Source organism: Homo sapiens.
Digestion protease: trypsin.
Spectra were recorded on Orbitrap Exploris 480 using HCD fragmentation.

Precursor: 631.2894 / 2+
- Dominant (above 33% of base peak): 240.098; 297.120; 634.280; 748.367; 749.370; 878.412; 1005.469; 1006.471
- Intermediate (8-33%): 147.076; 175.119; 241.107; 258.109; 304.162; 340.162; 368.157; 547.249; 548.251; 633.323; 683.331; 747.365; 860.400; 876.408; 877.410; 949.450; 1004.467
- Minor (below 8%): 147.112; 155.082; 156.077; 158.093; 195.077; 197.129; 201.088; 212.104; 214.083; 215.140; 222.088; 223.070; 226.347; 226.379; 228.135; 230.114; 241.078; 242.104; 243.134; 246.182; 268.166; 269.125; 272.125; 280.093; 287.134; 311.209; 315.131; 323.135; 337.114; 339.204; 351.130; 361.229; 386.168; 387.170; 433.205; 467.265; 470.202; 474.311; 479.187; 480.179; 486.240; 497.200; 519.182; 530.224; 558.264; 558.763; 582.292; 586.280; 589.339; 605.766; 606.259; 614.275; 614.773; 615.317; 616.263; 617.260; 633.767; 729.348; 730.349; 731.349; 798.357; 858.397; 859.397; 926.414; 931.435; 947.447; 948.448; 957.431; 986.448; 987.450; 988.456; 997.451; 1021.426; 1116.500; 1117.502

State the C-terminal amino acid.
R, arginine.

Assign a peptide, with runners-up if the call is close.
EQGAELSNEER
Confidence in the match: confident

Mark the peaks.
158.093 y1-NH3 | 175.119 y1 | 230.114 a2 | 240.098 b2-H2O | 258.109 b2 | 287.134 a3 | 297.120 b3-H2O | 304.162 y2 | 315.131 b3 | 368.157 b4-H2O | 386.168 b4 | 433.205 y3 | 497.200 b5-H2O | 530.224 y4-NH3 | 547.249 y4 | 616.263 y5-H2O | 617.260 y5-NH3 | 634.280 y5 | 729.348 y6-H2O | 747.365 y6 | 858.397 y7-H2O | 876.408 y7 | 947.447 y8 | 986.448 y9-H2O | 1004.467 y9

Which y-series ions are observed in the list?
y1, y2, y3, y4, y5, y6, y7, y8 and y9.